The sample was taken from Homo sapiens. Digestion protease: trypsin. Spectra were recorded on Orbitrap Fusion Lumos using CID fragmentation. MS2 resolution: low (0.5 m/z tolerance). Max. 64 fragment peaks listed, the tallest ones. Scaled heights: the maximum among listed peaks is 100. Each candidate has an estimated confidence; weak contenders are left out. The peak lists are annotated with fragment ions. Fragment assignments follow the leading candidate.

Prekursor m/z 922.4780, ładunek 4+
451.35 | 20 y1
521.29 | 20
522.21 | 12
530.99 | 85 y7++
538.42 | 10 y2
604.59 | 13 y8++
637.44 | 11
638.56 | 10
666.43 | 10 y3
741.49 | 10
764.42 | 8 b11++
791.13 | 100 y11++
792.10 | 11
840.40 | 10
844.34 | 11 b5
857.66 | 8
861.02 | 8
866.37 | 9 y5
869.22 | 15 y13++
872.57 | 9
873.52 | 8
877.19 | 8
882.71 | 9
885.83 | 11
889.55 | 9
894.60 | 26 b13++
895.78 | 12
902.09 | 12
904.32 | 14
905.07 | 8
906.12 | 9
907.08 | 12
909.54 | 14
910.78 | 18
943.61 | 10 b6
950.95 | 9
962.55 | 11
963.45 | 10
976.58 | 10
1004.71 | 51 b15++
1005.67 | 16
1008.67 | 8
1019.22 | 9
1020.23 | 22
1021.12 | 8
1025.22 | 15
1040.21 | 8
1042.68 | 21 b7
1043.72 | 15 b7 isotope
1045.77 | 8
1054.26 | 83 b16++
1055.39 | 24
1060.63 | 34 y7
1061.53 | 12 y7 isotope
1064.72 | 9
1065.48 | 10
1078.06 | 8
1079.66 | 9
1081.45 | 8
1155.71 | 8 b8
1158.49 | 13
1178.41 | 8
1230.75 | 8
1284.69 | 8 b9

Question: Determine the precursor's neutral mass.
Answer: Neutral mass = 4 × (m/z − 1.00728) = 3685.883 Da.

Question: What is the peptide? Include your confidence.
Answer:
* [TMTpro]-DNNPVVVLENELM[Oxidation]YGVPFEFPPEAQSK[TMTpro] (99%)